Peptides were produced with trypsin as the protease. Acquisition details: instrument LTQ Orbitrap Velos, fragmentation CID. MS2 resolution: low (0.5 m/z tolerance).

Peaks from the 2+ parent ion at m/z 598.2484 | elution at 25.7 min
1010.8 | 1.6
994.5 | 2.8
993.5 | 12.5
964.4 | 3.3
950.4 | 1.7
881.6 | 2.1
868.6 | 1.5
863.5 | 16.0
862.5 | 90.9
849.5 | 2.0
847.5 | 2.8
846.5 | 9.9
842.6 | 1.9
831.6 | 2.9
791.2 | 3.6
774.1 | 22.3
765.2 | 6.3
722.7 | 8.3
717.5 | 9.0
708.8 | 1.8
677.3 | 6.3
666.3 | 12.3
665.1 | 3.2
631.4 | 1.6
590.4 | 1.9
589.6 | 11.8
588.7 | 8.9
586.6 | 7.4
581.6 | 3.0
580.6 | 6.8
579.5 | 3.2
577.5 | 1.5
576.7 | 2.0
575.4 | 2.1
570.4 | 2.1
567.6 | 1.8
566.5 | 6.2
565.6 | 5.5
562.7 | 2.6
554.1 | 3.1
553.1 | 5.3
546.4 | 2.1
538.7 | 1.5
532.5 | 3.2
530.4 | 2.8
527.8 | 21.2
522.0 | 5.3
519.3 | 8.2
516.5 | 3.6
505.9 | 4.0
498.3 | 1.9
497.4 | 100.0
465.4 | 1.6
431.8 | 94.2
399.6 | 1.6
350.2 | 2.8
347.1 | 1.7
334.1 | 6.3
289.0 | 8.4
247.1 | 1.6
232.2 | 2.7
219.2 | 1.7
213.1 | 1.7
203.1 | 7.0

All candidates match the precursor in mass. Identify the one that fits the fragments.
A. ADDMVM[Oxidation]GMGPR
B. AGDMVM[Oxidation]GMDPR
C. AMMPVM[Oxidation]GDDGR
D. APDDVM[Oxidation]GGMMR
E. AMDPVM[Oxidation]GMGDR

C = AMMPVM[Oxidation]GDDGR.

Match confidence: 0.99
Peak identities: b2 203.1 | y2 232.2 | b3 334.1 | y8 2+ 431.8 | y9 2+ 497.4 | y5 519.3 | b5 530.4 | precursor-H2O 2+ 589.6 | y6 666.3 | b6 677.3 | y8 862.5 | y8 isotope 863.5 | b9 964.4 | y9 993.5 | y9 isotope 994.5